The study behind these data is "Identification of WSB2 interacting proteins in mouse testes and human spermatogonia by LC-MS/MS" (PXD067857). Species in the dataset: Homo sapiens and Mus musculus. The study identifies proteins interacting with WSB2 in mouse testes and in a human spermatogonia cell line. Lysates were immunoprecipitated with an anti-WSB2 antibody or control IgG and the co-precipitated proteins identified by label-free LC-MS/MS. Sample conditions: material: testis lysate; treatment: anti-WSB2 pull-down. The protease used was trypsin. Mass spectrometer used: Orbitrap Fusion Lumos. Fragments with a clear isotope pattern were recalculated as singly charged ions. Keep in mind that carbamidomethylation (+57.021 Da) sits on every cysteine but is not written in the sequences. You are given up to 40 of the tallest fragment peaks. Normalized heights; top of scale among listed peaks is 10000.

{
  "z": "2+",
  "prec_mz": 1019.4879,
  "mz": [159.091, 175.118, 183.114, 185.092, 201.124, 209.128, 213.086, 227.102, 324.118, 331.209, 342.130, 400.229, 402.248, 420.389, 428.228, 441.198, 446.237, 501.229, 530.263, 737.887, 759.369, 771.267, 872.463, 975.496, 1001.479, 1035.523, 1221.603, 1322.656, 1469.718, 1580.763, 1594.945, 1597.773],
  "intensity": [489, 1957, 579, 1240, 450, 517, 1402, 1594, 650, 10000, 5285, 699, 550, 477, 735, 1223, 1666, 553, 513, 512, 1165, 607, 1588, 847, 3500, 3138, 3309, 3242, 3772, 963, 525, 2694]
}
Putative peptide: DPEVQFTWYINNEQVR
Certainty: 99%
Theoretical neutral mass: 2036.9592 Da; Bonds covered: 11 of 15; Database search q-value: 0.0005; Specificity: one end was not made by the enzyme
Annotation: {"159.091": "immonium W", "175.118": "y1", "185.092": "a2", "213.086": "b2", "227.102": "PE internal", "324.118": "b3-H2O", "342.130": "b3", "402.248": "y3", "441.198": "b4", "759.369": "y6", "872.463": "y7", "1035.523": "y8", "1221.603": "y9", "1322.656": "y10", "1469.718": "y11", "1580.763": "y12-NH3", "1597.773": "y12"}